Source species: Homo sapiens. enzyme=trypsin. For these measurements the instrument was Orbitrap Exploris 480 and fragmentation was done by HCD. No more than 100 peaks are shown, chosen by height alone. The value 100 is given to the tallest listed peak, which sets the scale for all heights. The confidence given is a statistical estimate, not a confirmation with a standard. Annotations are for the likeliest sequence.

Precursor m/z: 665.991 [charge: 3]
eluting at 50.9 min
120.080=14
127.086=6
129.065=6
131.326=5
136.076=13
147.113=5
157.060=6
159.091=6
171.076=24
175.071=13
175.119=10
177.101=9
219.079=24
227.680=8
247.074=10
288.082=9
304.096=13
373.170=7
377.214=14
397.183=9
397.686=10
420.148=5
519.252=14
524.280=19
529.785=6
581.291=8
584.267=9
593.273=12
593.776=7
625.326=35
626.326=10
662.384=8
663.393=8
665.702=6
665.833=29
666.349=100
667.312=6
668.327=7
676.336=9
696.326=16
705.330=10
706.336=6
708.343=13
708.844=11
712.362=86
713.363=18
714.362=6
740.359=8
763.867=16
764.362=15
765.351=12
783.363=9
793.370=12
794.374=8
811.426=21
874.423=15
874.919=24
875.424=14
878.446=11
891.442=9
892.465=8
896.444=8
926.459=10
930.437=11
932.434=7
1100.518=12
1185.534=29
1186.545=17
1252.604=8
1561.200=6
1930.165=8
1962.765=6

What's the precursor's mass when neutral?
Computed: 1994.951 Da. Method: (m/z − 1.00728) × 3.

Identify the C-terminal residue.
Arginine, written R.

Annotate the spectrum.
175.119  y1 +R
377.214  y3 +TT
524.280  y4 +F
625.326  y5 +T
712.362  y6 +S
811.426  y7 +V
926.459  y8 +D
1100.518  y10 +SS
175.071  b2 +SS
696.326  b7
783.363  b8 +S
896.444  b9 +I
1185.534  b12 +SSD
593.273  b12^2
874.423  y16-NH3^2
157.060  b2-H2O
765.351  b8-H2O
878.446  b9-H2O
584.267  b12-H2O^2
120.080  imm. F
593.776  b12^2 iso1
626.326  y5 iso1
713.363  y6 iso1
714.362  y6 iso2
874.919  y16-NH3^2 iso1
875.424  y16-NH3^2 iso2
1186.545  b12 iso1

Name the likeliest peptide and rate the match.
- SSGDVHLSISSDVSTFTTR | 99%